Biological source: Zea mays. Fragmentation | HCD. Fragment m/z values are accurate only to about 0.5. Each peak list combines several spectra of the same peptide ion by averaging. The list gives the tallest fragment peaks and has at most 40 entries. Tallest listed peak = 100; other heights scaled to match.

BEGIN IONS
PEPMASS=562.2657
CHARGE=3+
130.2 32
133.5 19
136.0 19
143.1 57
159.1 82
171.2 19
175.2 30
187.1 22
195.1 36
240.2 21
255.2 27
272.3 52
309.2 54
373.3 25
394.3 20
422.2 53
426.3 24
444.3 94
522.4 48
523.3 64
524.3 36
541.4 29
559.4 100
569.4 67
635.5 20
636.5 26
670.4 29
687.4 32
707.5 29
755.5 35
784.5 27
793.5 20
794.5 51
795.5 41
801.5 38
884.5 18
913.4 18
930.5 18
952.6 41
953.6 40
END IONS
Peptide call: GHNIFWENQDATPR [99%]
Theoretical neutral mass: 1683.7754 Da; Intensity explained: 63%; Order not fixed by the main ion series: G1-H2
Fragment matches: y1 (175.2), y2 (272.3), y3 (373.3), y3^2 (187.1), y4 (444.3), y5 (559.4), y6 (687.4), y7 (801.5), y8 (930.5), b2 (195.1), b3 (309.2), b4 (422.2), b5 (569.4), b6 (755.5), b7 (884.5), b12^2 (707.5), y2-NH3 (255.2), y4-H2O (426.3), y6-NH3 (670.4), y7-NH3 (784.5), y8-NH3 (913.4), a4 (394.3), y5-H2O or a5 (541.4), immonium W (159.1)